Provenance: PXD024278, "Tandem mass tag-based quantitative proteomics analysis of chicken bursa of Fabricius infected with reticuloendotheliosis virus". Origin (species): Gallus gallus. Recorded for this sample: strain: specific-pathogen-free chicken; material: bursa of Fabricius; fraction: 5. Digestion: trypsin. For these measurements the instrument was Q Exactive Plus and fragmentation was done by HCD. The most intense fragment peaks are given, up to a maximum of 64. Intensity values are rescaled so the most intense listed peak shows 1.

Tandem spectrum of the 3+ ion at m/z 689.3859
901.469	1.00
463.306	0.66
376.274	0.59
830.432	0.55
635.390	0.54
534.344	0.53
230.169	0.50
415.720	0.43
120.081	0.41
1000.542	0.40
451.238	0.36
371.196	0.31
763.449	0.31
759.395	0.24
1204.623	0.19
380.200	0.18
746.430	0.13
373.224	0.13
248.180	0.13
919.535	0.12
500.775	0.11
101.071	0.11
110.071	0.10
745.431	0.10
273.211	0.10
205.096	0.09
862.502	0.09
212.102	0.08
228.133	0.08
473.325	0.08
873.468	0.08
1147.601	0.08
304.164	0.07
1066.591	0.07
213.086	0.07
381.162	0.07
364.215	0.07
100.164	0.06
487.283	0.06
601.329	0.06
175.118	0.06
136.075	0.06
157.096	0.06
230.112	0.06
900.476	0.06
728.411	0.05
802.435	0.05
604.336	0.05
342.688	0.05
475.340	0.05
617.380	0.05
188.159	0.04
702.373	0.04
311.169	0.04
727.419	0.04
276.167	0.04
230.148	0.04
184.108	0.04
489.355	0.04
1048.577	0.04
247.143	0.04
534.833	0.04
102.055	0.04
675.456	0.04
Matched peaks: y1 = 376.274; y2 = 463.306; y3 = 534.344; y4 = 635.390; y5 = 763.449; y7 = 919.535; b2 = 487.283; b3 = 601.329; b4 = 702.373; b5 = 759.395; b6 = 830.432; b7 = 901.469; b8 = 1000.542; b9 = 1147.601; b10 = 1204.623; y4-H2O = 617.380; y5-H2O = 745.431; y5-NH3 = 746.430; y5-H2O++ = 373.224; a6 = 802.435; a7 = 873.468; int(GV) = 157.096; int(FG) = 205.096; int(QT-H2O) = 212.102; int(VQ) = 228.133; int(QT) = 230.112; int(VF) = 247.143; int(VFG) = 304.164; immonium Q = 101.071; immonium F = 120.081; intact tag = 230.169
Peptide candidates:
1. [TMT6plex]-WANTGAAVFGVQTASK[TMT6plex]: 0.99
PTMs: a TMT 6/10/11-plex tag on the N-terminus and a TMT 6/10/11-plex tag on K16
Elemental formula: C88[13C]8H150N22[15N]2O26
Monoisotopic mass: 2065.1362 Da
Precursor error: -0.2 ppm
Matched intensity: 71%
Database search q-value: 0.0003
Source protein: E3 SUMO-protein ligase RanBP2 (LOC776067, A0A8V0YKW9)
Protein positions: 2707-2722
Species: Gallus gallus
Observed mass: 2065.136 Da
Residues the ladder does not order: W1-A2